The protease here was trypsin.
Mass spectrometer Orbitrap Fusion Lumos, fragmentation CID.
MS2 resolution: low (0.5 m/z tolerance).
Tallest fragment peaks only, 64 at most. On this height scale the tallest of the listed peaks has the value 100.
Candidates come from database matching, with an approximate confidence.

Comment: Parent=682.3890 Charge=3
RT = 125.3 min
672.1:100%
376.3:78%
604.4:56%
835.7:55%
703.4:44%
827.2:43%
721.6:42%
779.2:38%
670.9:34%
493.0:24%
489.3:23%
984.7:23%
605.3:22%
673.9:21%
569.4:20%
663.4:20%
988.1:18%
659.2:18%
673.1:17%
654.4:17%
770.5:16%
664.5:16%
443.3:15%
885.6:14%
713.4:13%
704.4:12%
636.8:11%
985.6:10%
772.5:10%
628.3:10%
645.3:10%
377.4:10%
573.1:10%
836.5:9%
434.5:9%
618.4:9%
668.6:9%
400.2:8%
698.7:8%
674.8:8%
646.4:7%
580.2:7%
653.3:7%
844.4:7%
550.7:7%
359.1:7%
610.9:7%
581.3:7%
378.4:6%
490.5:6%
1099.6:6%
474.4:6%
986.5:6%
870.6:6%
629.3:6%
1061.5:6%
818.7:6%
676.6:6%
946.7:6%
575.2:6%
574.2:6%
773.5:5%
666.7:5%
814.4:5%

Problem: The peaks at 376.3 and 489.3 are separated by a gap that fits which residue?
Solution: Subtraction gives 113.0, which matches the residue mass of leucine or isoleucine (L/I) (113.1).

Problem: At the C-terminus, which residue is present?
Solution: The residue is lysine (K).

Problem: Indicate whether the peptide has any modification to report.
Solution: Yes. Reportable: a TMT 6/10/11-plex tag on the N-terminus and a TMT 6/10/11-plex tag on K15.

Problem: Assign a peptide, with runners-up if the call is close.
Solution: (+229.16)-GIDLGSLVDNEVDLK(+229.16)
Confidence: 99%
Next best: n/a

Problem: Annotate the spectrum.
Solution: 376.3 is y(1) | 377.4 is y(1) iso1 | 400.2 is b(2) | 434.5 is b(7)-H2O++ | 443.3 is b(7)++ | 489.3 is y(2) | 490.5 is y(2) iso1 | 493.0 is b(8)++ | 604.4 is y(3) | 605.3 is y(3) iso1 | 628.3 is b(4) or y(9)-H2O++ | 672.1 is b(11)++ | 703.4 is y(4) | 704.4 is y(4) iso1 | 721.6 is b(12)++ | 772.5 is b(6) | 773.5 is b(6) iso1 | 779.2 is b(13)++ | 835.7 is b(14)++ | 885.6 is b(7) | 946.7 is y(6) | 984.7 is b(8) | 985.6 is b(8) iso1 | 1061.5 is y(7) | 1099.6 is b(9)

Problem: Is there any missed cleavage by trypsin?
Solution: None were missed.

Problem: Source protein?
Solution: Sterol regulatory element-binding protein 2 (SREBF2, Q12772), residues 406 to 420.